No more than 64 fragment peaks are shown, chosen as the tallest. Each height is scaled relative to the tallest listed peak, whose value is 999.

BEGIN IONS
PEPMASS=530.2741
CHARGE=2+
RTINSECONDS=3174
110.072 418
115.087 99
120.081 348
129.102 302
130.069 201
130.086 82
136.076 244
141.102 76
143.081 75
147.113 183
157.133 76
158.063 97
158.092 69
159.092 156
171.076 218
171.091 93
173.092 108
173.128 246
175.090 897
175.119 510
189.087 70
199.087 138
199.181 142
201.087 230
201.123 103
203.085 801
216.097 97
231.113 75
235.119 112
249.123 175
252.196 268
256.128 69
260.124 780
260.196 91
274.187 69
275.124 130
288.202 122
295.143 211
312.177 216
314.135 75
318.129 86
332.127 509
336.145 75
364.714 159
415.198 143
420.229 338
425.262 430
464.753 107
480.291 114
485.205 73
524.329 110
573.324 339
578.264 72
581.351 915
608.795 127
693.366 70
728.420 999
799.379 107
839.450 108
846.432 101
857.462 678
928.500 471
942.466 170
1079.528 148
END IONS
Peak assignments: {"175.12": "y1 +R", "312.18": "y2 +H", "425.26": "y3 +L", "524.33": "y4 +V", "581.35": "y5 +G", "728.42": "y6 +F", "364.71": "y6^2", "857.46": "y7 +E", "928.50": "y8 +A", "464.75": "y8^2", "203.09": "b2 +MA", "332.13": "b3 +E", "158.09": "y1-NH3", "839.45": "y7-H2O", "420.23": "y7-H2O^2", "175.09": "a2", "173.09": "internal AE-CO", "201.09": "internal AE", "110.07": "imm(H)", "120.08": "imm(F)"}
Possible sequences: {"MAEFGVLHR": "99%"}
Molecular formula: C47H74N14O12S | Calculated mass: 1058.5331 Da | Mass error: +0.5 ppm | Share of listed intensity explained: 56% | Bond coverage: 8 of 8 | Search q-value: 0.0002 | Protein match: Probable threonine--tRNA ligase, cytoplasmic (A0A0F7SQQ8) | Protein's organism: Phaffia rhodozyma | Measured neutral mass: 1058.534 Da

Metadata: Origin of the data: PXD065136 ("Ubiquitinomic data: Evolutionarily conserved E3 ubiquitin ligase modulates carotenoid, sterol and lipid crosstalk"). Sample source (organism): Phaffia rhodozyma. Sample details: strain: CBS 6938; genotype: wild type; material: cells; time: 12 h culture; extract: K-ε-GG ubiquitin remnant peptide enrichment. Proteolysis was carried out with trypsin. Acquired on Q Exactive HF-X with HCD.